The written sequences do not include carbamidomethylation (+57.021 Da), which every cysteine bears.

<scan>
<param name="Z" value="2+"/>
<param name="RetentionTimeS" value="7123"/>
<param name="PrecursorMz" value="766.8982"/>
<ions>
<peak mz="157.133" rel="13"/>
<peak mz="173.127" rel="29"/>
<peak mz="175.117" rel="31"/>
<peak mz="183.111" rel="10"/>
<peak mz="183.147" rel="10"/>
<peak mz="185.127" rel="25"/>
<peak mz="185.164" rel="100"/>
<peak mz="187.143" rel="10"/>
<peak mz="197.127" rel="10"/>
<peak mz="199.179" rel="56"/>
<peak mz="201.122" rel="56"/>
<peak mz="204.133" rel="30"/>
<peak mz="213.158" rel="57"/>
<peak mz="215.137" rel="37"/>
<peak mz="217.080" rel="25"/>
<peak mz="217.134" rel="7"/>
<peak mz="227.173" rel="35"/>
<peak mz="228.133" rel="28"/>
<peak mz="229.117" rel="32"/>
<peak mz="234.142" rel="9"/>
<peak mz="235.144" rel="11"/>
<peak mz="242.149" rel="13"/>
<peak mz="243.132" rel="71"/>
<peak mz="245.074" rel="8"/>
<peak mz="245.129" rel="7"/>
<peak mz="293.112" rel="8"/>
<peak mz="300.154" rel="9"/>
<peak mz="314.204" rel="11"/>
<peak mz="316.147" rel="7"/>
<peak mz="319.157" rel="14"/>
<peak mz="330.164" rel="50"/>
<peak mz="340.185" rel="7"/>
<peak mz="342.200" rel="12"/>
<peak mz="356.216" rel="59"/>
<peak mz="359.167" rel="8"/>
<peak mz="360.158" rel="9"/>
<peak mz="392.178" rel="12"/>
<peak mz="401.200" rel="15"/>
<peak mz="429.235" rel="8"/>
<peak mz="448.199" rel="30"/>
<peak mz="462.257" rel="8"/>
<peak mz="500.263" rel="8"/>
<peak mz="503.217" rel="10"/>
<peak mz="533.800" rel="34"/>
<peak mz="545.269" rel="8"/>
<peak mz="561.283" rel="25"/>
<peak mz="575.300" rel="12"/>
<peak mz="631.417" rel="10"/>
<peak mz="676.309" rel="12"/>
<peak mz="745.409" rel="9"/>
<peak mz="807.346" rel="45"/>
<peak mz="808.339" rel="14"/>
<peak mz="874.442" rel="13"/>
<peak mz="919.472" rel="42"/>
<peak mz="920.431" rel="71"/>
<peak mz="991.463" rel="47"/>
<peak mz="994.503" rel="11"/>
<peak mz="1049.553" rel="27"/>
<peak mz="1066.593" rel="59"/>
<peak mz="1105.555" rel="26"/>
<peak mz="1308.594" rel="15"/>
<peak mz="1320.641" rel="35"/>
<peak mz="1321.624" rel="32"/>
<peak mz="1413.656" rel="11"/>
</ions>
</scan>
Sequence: VLTDLALMDIEDGK
Reliability: secure
Modified residues: none; Formula: C66H113N15O24S; Calculated mass: 1531.7804 Da; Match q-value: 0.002; Observed mass: 1531.782 Da; Stretches of unproven order: V1-L2, G13-K14
Marked peaks:
185.16 → a2
204.13 → y2
213.16 → b2
300.15 → DLA internal
314.20 → b3
319.16 → y3
330.16 → LTD internal
360.16 → LMD internal
401.20 → TDLA internal
429.24 → b4
448.20 → y4
561.28 → y5
676.31 → y6
807.35 → y7
920.43 → y8
991.46 → y9

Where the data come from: Proteins were cut into peptides with trypsin. Acquired on Q Exactive.